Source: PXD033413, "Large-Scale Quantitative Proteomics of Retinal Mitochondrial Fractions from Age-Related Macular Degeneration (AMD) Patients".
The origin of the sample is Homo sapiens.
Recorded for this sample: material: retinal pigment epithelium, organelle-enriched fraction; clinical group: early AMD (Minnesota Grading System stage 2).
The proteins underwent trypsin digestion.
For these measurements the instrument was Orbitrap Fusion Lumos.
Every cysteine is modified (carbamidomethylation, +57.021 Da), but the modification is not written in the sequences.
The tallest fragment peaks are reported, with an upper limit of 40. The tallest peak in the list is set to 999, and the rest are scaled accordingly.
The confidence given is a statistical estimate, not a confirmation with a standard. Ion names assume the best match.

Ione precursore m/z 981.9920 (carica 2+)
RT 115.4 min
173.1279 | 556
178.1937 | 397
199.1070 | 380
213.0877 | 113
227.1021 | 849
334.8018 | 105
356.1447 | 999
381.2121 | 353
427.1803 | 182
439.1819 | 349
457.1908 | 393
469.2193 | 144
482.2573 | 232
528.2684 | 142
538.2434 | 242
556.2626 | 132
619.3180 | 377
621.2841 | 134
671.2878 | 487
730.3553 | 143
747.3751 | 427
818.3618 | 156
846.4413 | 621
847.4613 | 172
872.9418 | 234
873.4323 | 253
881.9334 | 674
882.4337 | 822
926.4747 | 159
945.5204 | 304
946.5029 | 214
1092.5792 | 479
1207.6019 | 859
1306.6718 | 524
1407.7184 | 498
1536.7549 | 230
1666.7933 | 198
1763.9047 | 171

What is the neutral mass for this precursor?
1961.969 Da [(m/z − 1.00728) × 2].

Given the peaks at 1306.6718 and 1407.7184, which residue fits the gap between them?
A difference of 101.0466 is observed; it matches threonine (T), residue mass 101.0477.

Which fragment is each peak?
mz,ion
381.2121,y3+ +SFK
482.2573,y4+ +T
619.3180,y5+ +H
747.3751,y6+ +Q
846.4413,y7+ +V
945.5204,y8+ +V
1092.5792,y9+ +F
1207.6019,y10+ +D
1306.6718,y11+ +V
1407.7184,y12+ +T
1536.7549,y13+ +E
881.9334,y15++ +PE
556.2626,b5+
730.3553,y6-NH3+
538.2434,b5-H2O+
173.1279,a2+
199.1070,int. PE-CO
227.1021,int. PE
356.1447,int. PEE
457.1908,int. PEET
671.2878,int. PEETVD
882.4337,y15++ iso1

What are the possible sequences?
#1 SLPEETVDFVVQHTSFK (confident, 99%)